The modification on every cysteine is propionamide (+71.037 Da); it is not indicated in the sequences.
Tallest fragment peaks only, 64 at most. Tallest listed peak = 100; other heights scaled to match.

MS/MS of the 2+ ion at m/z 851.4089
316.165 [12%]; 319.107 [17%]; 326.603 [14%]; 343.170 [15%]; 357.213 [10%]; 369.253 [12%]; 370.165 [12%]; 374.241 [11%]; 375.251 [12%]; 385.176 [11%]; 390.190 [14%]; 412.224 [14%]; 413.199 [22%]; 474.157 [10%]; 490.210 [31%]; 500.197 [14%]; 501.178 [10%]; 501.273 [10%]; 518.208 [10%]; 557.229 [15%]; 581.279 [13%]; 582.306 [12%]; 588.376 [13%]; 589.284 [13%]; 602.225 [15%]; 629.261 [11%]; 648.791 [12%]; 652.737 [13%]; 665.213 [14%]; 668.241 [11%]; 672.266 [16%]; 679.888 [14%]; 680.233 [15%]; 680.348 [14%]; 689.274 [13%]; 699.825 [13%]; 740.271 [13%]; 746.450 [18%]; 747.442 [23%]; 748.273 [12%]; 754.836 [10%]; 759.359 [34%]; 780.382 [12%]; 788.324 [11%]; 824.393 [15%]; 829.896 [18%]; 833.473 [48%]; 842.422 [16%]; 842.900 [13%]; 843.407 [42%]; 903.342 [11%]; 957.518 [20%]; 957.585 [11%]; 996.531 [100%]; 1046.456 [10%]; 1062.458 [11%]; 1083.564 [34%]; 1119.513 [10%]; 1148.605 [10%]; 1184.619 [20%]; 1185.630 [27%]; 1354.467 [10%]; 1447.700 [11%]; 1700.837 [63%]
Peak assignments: 374.24 (y3+); 588.38 (y5+); 746.45 (y7+); 833.47 (y8+); 996.53 (y9+); 1083.56 (y10+); 1184.62 (y11+); 780.38 (y14++); 518.21 (b5+); 357.21 (y3-NH3+); 500.20 (b5-H2O+); 501.18 (b5-NH3+); 602.23 (b6-NH3+); 490.21 (a5+); 842.90 (p-NH3++); 1185.63 (y11+ isotope)
Sequence: AANSCTSYSGTTLNLK [confident]
Modified residues: only the fixed ones
Elemental formula: C70H116N20O27S
Calculated monoisotopic mass: 1700.8039 Da
Mass error: -0.4 ppm
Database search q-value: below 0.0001
From protein: LIM and calponin homology domains-containing protein 1 (LIMCH1, Q9UPQ0)
Protein's organism: Homo sapiens
Order taken from the database: N3-C5, G10-T11, T12-L13, N14-K16

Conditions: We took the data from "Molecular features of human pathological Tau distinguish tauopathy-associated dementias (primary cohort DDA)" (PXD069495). Sample organism: Homo sapiens. Conditions of this sample: material: cerebral cortex; clinical group: Alzheimer disease; extract: sarkosyl-insoluble fraction. Digested with trypsin. Mass spectrometer used: timsTOF Pro.